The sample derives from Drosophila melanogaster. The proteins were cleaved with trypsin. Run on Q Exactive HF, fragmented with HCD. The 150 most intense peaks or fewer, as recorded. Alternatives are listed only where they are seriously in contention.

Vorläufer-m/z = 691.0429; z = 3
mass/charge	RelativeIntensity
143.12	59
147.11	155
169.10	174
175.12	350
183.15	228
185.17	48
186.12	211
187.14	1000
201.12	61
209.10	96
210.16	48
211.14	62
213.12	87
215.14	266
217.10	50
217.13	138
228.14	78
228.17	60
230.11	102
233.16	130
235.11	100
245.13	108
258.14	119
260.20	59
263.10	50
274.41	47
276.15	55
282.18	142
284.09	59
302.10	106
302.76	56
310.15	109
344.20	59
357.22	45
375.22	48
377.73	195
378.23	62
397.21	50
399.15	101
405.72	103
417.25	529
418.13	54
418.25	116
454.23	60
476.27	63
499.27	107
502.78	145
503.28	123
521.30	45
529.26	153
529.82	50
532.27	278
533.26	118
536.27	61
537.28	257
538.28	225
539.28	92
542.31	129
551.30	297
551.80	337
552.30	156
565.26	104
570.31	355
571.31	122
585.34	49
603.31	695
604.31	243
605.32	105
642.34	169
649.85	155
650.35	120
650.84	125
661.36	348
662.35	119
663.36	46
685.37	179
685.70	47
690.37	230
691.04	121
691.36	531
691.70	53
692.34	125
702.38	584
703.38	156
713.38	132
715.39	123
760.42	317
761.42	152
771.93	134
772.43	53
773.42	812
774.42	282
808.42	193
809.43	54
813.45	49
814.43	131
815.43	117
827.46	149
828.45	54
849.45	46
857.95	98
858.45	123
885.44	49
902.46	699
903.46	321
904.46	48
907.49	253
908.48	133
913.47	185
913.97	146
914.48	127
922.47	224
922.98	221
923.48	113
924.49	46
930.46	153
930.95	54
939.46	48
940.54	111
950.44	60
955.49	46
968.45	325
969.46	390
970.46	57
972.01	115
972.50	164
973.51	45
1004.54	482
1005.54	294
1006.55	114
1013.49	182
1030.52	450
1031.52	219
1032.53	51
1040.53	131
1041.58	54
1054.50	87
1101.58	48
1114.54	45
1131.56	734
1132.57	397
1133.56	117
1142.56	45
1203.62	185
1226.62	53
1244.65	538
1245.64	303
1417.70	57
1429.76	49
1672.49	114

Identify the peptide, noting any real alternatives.
  KVEGDLK[+57.0215]LTQEAVADLER, 90%

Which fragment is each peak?
y1 175.12, y3 417.25, y4 532.27, y5 603.31, y6 702.38, y7 773.42, y8 902.46, y9 1030.52, y10 1131.56, y11 1244.65, y12 1429.76, y12++ 715.39, y13++ 771.93, y15++ 857.95, y16++ 922.47, y17++ 972.01, b2 228.17, b3 357.22, b5 529.26, b6 642.34, b7 827.46, b8 940.54, b9 1041.58, b9++ 521.30, b10++ 585.34, b11++ 649.85, b12++ 685.37, y8-NH3 885.44, y9-NH3 1013.49, y10-NH3 1114.54, y11-H2O 1226.62, y15-NH3++ 849.45, y16-H2O++ 913.47, b2-H2O 210.16, b2-NH3 211.14, b4-NH3 397.21, b7-NH3++ 405.72, prec+++ 691.04, internal-LT-CO 187.14, internal-LT 215.14, internal-TQ 230.11, internal-EGD-H2O 284.09, internal-EGD 302.10, y3 M+1 418.25, y5 M+1 604.31, y5 M+2 605.32, b11++ M+1 650.35, y6 M+1 703.38, y13++ M+1 772.43, y7 M+1 774.42, b7 M+1 828.45, y15++ M+1 858.45, y8 M+1 903.46, y8 M+2 904.46, y16-H2O++ M+1 913.97, y16-H2O++ M+2 914.48, y9 M+1 1031.52, y9 M+2 1032.53, y10 M+1 1132.57, y10 M+2 1133.56, y11 M+1 1245.64